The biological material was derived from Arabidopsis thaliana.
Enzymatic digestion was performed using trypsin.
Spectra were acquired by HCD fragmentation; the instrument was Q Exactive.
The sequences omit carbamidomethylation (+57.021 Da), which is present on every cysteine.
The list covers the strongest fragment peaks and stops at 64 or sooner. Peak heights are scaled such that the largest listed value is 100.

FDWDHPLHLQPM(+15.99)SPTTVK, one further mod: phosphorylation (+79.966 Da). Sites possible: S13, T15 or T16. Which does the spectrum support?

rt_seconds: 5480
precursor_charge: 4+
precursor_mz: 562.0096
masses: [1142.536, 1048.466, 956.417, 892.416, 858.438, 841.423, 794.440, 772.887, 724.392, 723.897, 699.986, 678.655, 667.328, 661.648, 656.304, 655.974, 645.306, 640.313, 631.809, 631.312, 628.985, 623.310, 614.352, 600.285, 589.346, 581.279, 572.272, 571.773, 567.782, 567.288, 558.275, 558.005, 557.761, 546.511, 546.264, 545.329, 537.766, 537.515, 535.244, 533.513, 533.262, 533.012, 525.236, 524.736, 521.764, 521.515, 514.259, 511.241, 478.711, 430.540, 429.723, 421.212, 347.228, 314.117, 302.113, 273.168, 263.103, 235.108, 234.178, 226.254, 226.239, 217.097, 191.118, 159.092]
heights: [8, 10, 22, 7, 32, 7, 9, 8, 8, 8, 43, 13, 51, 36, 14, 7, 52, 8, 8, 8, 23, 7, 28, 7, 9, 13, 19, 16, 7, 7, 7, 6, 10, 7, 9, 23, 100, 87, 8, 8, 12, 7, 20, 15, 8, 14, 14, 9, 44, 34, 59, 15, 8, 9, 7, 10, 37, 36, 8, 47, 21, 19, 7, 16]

S13 carries the modification: FDWDHPLHLQPM(+15.99)S(+79.97)PTTVK. Placement on S13 fits y5++ at 273.168 and y5 at 545.329; placement on T15 does not. With the modification on S13 there is a fit to y5++ at 273.168, y3 at 347.228 and y5 at 545.329; with it on T16 there is not.

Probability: 99%
Fragment annotation: 159.09 Imm-W, 235.11 a2, 263.10 b2, 273.17 y5++, 302.11 DW internal, 347.23 y3, 429.72 y8-H3PO4++, 430.54 b10+++, 478.71 y8++, 524.74 b8++, 525.24 b8++ isotope, 537.52 p-H3PO4++++, 537.77 p-H3PO4++++ isotope, 545.33 y5, 572.27 b9-H2O++, 581.28 b9++, 589.35 PLHLQ internal, 614.35 y6-H3PO4, 645.31 b10++, 661.65 y16+++, 699.99 y17+++, 723.90 y13-H3PO4++, 772.89 y13++, 858.44 y8-H3PO4, 892.42 y8-CH4SO, 956.42 y8, 1048.47 b8